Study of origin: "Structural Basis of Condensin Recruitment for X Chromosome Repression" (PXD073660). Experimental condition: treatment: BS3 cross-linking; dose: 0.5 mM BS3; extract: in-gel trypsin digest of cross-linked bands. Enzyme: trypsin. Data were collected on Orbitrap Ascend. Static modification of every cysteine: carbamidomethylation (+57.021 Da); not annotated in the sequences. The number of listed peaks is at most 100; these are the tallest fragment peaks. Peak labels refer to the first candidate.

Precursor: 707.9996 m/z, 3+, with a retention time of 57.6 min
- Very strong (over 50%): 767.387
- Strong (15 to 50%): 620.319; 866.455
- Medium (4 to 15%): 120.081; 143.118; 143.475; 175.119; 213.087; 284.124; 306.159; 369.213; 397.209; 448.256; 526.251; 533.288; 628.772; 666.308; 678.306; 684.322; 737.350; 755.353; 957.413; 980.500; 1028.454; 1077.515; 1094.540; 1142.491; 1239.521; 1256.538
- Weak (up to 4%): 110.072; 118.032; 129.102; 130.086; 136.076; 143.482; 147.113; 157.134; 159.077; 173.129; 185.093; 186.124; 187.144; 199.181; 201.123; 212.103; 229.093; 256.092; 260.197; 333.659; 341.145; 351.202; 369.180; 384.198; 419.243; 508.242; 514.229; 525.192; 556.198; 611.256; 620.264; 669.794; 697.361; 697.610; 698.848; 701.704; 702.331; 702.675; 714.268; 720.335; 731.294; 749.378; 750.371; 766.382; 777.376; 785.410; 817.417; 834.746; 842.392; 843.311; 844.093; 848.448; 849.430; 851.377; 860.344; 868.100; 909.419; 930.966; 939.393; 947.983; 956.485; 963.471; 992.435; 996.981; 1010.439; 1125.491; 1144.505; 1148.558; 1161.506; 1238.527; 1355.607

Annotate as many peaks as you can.
mz,ion
175.119,y1
306.159,y2
419.243,y3
533.288,y4
620.319,y5
767.387,y6
384.198,y6++
866.455,y7
980.500,y8
1094.540,y9
213.087,b2
284.124,b3
397.209,b4
526.251,b5
684.322,b7
755.353,b8
842.392,b9
957.413,b10
1028.454,b11
1142.491,b12
1256.538,b13
1355.607,b14
749.378,y6-H2O
848.448,y7-H2O
849.430,y7-NH3
963.471,y8-NH3
1077.515,y9-NH3
1148.558,y10-NH3
508.242,b5-H2O
666.308,b7-H2O
737.350,b8-H2O
1010.439,b11-H2O
1238.527,b13-H2O
1239.521,b13-NH3
185.093,a2
369.213,a4
702.331,precursor-NH3+++
159.077,internal GT
229.093,internal NN
120.081,immonium F

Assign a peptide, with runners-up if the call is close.
PDAIEGTASDANNVFSNLMR [0.99]